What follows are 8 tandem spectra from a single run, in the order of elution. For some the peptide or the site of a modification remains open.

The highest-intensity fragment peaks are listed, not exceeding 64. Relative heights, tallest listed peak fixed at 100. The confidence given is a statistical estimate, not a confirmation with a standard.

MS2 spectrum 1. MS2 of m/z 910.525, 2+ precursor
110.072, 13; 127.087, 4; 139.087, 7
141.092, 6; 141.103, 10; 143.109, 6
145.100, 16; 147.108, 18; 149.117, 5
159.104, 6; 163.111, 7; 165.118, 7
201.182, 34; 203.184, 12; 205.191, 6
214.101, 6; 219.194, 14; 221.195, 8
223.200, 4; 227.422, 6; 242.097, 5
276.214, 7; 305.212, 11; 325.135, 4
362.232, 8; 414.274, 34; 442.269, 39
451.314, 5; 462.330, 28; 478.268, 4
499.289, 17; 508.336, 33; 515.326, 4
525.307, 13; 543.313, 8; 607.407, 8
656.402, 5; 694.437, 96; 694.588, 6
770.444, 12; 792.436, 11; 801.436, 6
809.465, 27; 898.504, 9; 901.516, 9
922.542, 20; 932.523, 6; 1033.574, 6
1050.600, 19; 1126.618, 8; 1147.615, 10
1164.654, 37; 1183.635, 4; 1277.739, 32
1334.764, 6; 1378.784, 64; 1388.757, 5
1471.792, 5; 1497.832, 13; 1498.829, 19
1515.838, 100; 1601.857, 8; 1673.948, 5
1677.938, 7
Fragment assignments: no ion series assigned
Leading candidate: no reliable match

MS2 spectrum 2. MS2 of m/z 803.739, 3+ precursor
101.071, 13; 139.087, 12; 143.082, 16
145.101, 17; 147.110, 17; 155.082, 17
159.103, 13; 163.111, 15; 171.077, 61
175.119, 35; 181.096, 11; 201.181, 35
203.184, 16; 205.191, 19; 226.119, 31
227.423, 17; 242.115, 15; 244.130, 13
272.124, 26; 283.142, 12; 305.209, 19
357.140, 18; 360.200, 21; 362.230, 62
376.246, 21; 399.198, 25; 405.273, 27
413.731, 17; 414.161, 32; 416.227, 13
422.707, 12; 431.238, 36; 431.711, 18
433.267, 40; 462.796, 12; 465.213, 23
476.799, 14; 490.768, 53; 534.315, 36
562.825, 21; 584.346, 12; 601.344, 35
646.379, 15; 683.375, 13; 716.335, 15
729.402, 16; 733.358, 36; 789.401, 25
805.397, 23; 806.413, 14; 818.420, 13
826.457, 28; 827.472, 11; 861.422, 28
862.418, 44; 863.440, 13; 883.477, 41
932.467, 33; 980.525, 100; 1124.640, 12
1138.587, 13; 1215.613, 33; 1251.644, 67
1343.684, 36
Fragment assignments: 175.119 -> y1 +R | 360.200 -> y3 +GQ | 431.238 -> y4 +A | 601.344 -> y6 +GI | 729.402 -> y7 +Q | 826.457 -> y8 +P | 413.731 -> y8++ | 883.477 -> y9 +G | 980.525 -> y10 +P | 490.768 -> y10++ | 1138.587 -> y12 +GT | 1251.644 -> y13 +P[Oxidation] | 362.230 -> b1 +[iTRAQ8plex]-G | 433.267 -> b2 +A | 789.401 -> b6 | 405.273 -> a2 | 143.082 -> internal P[Oxidation]G-CO | 155.082 -> internal PG | 171.077 -> internal P[Oxidation]G | 226.119 -> internal PQ | 242.115 -> internal AP[Oxidation]G | 272.124 -> internal P[Oxidation]GT | 283.142 -> internal GPQ | 357.140 -> internal P[Oxidation]GAD | 414.161 -> internal P[Oxidation]GADG | 101.071 -> immonium Q
Leading candidate: [iTRAQ8plex]-GAP[Oxidation]GADGP[Oxidation]AGAP[Oxidation]GTPGPQGIAGQR
Estimated confidence: likely

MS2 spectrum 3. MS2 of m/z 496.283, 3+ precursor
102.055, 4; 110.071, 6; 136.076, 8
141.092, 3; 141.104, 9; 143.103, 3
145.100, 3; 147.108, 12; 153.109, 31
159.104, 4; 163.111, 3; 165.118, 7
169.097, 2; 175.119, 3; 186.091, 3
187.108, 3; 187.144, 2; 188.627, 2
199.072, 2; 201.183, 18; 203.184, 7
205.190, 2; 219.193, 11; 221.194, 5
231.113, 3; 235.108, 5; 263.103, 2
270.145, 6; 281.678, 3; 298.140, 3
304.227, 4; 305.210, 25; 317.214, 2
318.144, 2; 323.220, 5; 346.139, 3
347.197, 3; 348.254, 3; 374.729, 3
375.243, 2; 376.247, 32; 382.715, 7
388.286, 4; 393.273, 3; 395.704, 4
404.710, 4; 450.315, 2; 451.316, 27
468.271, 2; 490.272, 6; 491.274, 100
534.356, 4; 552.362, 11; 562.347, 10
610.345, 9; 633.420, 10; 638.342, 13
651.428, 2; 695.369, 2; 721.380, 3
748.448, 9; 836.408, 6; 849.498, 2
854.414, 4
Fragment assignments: 451.316 -> y1 +K[iTRAQ8plex] | 534.356 -> y2 +T[Dehydrated] | 633.420 -> y3 +V | 317.214 -> y3++ | 748.448 -> y4 +D | 374.729 -> y4++ | 849.498 -> y5 +T | 376.247 -> b1 +[iTRAQ8plex]-A | 491.274 -> b2 +D | 638.342 -> b3 +F | 854.414 -> b5 +TD | 721.380 -> b4-H2O | 836.408 -> b5-H2O | 348.254 -> a1 | 610.345 -> a3 | 490.272 -> precursor-H2O+++ | 235.108 -> internal DF-CO | 263.103 -> internal DF | 298.140 -> internal DVT[Dehydrated] | 305.210 -> intact tag
Leading candidate: [iTRAQ8plex]-ADFTDVT[Dehydrated]K[iTRAQ8plex]
Estimated confidence: likely
Next best: [iTRAQ8plex]-ADFTD[Dehydrated]VTK[iTRAQ8plex] [long shot]
Same sequence; the site is what is uncertain.

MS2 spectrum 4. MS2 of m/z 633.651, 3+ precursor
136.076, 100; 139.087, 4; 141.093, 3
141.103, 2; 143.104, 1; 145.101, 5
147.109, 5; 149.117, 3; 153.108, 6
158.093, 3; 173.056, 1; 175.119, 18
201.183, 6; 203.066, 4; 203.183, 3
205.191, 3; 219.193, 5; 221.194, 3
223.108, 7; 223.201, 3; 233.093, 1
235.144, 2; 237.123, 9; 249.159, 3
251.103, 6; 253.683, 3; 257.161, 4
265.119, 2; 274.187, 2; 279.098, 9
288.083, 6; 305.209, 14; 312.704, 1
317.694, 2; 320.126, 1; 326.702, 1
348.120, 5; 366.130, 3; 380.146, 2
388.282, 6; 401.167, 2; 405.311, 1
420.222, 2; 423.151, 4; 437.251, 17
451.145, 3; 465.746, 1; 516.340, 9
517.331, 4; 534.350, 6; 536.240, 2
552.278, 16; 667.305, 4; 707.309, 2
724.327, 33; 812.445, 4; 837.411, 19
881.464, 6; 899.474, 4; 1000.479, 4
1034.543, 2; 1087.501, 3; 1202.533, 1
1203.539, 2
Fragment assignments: 175.119 -> y1 +R | 274.187 -> y2 +V | 437.251 -> y3 +Y | 552.278 -> y4 +D | 667.305 -> y5 +D | 724.327 -> y6 +G | 837.411 -> y7 +L | 1000.479 -> y8 +Y | 1087.501 -> y9 +S | 1202.533 -> y10 +D | 534.350 -> b2 +[iTRAQ8plex]-KT | 812.445 -> b4 +YD | 899.474 -> b5 +S | 158.093 -> y1-NH3 | 257.161 -> y2-NH3 | 420.222 -> y3-NH3 | 516.340 -> b2-H2O | 517.331 -> b2-NH3 | 881.464 -> b5-H2O | 405.311 -> a1 | 173.056 -> internal GD | 203.066 -> internal DS | 223.108 -> internal SY-CO | 233.093 -> internal SY-H2O | 237.123 -> internal TY-CO | 251.103 -> internal SY | 265.119 -> internal TY | 279.098 -> internal YD | 288.083 -> internal GDD | 348.120 -> internal YDS-H2O | 366.130 -> internal YDS | 380.146 -> internal TYD | 401.167 -> internal LGDD | 451.145 -> internal GDDY | 136.076 -> immonium Y | 1203.539 -> y10 13C
Leading candidate: [iTRAQ8plex]-KTYDSYLGDDYVR
Estimated confidence: very likely
Next best: K[iTRAQ8plex]TYDSYLGDDYVR [long shot]
Same sequence; the site is what is uncertain.

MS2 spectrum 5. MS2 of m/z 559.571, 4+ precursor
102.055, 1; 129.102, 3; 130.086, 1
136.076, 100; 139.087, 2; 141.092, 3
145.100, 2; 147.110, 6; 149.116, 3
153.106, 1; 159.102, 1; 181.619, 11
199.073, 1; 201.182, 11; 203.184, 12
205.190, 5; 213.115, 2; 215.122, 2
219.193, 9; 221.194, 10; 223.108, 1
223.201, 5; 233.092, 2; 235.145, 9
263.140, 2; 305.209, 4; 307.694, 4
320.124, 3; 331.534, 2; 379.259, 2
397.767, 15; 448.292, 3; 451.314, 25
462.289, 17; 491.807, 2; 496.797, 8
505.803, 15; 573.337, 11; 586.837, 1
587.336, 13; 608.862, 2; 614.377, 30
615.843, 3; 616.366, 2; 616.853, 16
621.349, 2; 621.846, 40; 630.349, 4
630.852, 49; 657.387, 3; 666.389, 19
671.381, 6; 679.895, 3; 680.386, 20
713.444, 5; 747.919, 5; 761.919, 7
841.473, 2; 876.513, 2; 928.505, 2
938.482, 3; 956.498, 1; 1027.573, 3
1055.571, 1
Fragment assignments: 451.314 -> y1 +K[iTRAQ8plex] | 614.377 -> y2 +Y | 307.694 -> y2++ | 713.444 -> y3 +V | 876.513 -> y4 +Y | 462.289 -> b2++ +[iTRAQ8plex]-K[iTRAQ8plex]E[Carbamidomethyl] | 505.803 -> b3++ +S | 587.336 -> b4++ +Y | 630.852 -> b5++ +S | 680.386 -> b6++ +V | 761.919 -> b7++ +Y | 496.797 -> b3-H2O++ | 621.846 -> b5-H2O++ | 671.381 -> b6-H2O++ | 136.076 -> immonium Y | 305.209 -> intact tag
Leading candidate: [iTRAQ8plex]-K[iTRAQ8plex]E[Carbamidomethyl]SYSVYVYK[iTRAQ8plex]
Estimated confidence: very likely

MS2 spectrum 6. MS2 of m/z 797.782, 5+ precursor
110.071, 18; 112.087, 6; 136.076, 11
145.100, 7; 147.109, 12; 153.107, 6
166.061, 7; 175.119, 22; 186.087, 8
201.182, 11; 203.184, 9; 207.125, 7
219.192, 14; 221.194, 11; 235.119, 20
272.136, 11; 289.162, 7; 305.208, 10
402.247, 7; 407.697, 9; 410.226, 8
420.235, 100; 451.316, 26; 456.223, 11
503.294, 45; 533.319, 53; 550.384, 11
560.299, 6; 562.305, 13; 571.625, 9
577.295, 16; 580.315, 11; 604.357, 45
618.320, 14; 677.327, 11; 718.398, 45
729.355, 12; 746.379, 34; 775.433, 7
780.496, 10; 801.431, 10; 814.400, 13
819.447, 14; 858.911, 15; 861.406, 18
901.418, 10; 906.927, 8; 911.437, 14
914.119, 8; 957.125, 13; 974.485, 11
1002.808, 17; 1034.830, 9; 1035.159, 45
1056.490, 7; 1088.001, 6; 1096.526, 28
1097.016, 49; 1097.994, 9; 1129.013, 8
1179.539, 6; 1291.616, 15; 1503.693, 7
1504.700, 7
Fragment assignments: 175.119 -> y1 +R | 289.162 -> y2 +N | 402.247 -> y3 +I | 503.294 -> y4 +T | 618.320 -> y5 +D | 746.379 -> y6 +Q | 861.406 -> y7 +D | 974.485 -> y8 +I | 1291.616 -> y11 +STE | 1503.693 -> y13 +PD | 1129.013 -> y19++ | 420.235 -> b1 +[iTRAQ8plex]-D | 533.319 -> b2 +I | 604.357 -> b3 +A | 718.398 -> b4 +N | 819.447 -> b5 +T | 272.136 -> y2-NH3 | 729.355 -> y6-NH3 | 801.431 -> b5-H2O | 186.087 -> internal AN | 207.125 -> internal PH-CO | 235.119 -> internal PH | 456.223 -> internal RPDS | 110.071 -> immonium H | 112.087 -> immonium R-NH3 | 136.076 -> immonium Y | 1504.700 -> y13 13C
Leading candidate: [iTRAQ8plex]-DIANTPHELYRNN[Deamidated]YATM[Oxidation]RPDSTEIDQDTINR
Estimated confidence: long shot
Next best: [iTRAQ8plex]-DIANTPHELYRN[Deamidated]NYATM[Oxidation]RPDSTEIDQDTINR [long shot]; [iTRAQ8plex]-DIANTPHELYRNNYATM[Oxidation]RPDSTEIDQDTINR as its M+1 isotope [long shot]; [iTRAQ8plex]-DIANTP[Oxidation]HELYRNNYATMRPDSTEIDQDTINR as its M+1 isotope [long shot]

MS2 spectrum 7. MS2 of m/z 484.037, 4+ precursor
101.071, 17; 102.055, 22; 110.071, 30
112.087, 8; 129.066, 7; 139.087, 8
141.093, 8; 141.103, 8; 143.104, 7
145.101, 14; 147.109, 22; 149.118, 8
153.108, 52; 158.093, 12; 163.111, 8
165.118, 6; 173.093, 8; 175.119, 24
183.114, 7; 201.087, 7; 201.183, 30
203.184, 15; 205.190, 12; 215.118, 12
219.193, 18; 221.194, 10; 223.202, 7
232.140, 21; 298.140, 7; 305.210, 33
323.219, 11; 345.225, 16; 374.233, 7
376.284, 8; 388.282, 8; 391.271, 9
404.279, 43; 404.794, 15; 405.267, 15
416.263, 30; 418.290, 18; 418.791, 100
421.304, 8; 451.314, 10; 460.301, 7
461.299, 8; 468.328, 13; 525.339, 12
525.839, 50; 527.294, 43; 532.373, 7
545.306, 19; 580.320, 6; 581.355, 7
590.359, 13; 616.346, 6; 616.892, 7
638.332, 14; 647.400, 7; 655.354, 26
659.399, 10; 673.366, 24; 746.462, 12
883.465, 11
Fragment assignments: 175.119 -> y1 +R | 232.140 -> y2 +G | 345.225 -> y3 +L | 416.263 -> y4 +A | 545.306 -> y5 +E | 616.346 -> y6 +A | 673.366 -> y7 +G | 883.465 -> y9 +E[Dehydrated]V | 404.279 -> b1 +[iTRAQ8plex]-V | 418.791 -> b2++ +K[iTRAQ8plex] | 468.328 -> b3++ +V | 525.839 -> b4++ +D | 581.355 -> b5++ +E[Dehydrated] | 659.399 -> b7++ +VG | 158.093 -> y1-NH3 | 215.118 -> y2-NH3 | 527.294 -> y5-H2O | 655.354 -> y7-H2O | 376.284 -> a1 | 101.071 -> internal GA-CO | 129.066 -> internal GA | 173.093 -> internal AE-CO | 201.087 -> internal AE | 532.373 -> internal K[iTRAQ8plex]V | 647.400 -> internal K[iTRAQ8plex]VD | 102.055 -> immonium E | 112.087 -> immonium R-NH3 | 305.210 -> intact tag
Leading candidate: [iTRAQ8plex]-VK[iTRAQ8plex]VDE[Dehydrated]VGAEALGR
Estimated confidence: likely
Next best: [iTRAQ8plex]-VK[iTRAQ8plex]VD[Dehydrated]EVGAEALGR [long shot]
Same sequence; the site is what is uncertain.

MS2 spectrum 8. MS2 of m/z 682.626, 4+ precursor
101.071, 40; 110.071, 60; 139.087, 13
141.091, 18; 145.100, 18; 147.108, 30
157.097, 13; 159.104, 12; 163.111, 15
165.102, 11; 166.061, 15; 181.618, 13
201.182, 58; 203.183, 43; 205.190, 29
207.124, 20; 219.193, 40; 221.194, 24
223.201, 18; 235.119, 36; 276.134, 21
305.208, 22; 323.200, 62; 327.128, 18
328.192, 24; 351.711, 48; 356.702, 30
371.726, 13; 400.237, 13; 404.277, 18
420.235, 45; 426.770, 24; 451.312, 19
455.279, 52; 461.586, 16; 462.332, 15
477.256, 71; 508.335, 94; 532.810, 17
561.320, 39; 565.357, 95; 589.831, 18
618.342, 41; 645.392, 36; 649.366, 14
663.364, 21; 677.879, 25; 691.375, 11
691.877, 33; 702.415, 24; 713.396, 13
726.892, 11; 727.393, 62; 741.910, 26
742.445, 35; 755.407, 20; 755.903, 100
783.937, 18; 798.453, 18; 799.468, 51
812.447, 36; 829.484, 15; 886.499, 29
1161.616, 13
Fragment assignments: no ion series assigned
Leading candidate: unknown

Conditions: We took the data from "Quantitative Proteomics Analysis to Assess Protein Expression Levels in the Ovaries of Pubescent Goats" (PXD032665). Organism: Capra hircus. Proteins were digested with trypsin. Measurements were performed with Q Exactive HF as the instrument.